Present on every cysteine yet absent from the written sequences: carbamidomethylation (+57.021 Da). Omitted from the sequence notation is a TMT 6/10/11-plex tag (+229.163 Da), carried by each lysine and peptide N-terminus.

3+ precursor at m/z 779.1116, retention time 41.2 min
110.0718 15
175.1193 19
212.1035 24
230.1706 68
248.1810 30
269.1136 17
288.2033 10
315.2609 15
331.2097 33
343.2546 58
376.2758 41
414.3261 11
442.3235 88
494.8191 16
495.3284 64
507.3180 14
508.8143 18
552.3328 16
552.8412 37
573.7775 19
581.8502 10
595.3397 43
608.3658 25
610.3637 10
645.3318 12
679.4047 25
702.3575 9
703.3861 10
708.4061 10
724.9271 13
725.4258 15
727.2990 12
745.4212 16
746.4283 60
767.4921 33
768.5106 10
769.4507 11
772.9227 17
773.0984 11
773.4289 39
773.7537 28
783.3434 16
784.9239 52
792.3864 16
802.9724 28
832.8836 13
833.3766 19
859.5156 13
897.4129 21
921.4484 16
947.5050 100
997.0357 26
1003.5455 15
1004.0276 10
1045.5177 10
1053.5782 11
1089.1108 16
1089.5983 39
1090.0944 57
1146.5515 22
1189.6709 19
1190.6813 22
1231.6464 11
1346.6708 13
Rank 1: LVPLDYGEDDKNAAK
ID confidence: 99%
Elemental formula: C96[13C]12H174N21[15N]3O32; Monoisotopic mass: 2334.3040 Da; Share of listed intensity explained: 43%; Cleavages seen: 8 of 14; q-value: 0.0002; Measured neutral mass: 2334.313 Da; Order taken from the database: P3-D5, G7-E8, K11-A14
Interpreted peaks: 230.1706 -> cleaved tag; 315.2609 -> a1; 343.2546 -> b1; 376.2758 -> y1; 414.3261 -> a2; 442.3235 -> b2; 495.3284 -> y5 2+; 552.8412 -> y6 2+; 610.3637 -> y7 2+; 703.3861 -> y9 2+; 767.4921 -> b5; 773.0984 -> prec-H2O 3+; 773.4289 -> prec-NH3 3+; 784.9239 -> y10 2+; 947.5050 -> y13 2+; 997.0357 -> y14 2+; 1231.6464 -> b9; 1346.6708 -> b10

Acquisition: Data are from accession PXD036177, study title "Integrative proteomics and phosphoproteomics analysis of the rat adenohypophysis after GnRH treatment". Organism(s): Rattus norvegicus. The enzyme used for digestion was trypsin. Spectra were recorded on Q Exactive HF using HCD fragmentation.